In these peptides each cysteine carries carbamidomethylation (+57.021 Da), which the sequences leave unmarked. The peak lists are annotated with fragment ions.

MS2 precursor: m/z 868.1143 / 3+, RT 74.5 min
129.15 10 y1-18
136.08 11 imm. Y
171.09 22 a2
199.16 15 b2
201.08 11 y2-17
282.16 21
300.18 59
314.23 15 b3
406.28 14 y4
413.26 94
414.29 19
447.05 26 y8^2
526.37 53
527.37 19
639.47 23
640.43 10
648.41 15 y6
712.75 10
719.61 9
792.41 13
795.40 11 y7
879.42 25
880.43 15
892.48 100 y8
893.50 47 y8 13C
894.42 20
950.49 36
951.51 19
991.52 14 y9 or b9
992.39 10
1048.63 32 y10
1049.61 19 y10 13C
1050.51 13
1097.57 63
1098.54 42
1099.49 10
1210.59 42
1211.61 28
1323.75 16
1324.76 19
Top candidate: VVDFTTAKEYAESLGVPFLETSAK (90%)
Mods: none
Chemical formula: C119H184N26O39
Theoretical neutral mass: 2601.3214 Da
Intensity explained: 34%
Source protein: Uncharacterized protein (A0A913WW47)

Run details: Sample source (organism): Exaiptasia diaphana. Recorded for this sample: material: host tissue fraction (symbionts removed). enzyme=trypsin. The fragmentation method was HCD, and the measurements were made on Orbitrap Fusion Lumos. Fragment tolerance: 0.5 m/z.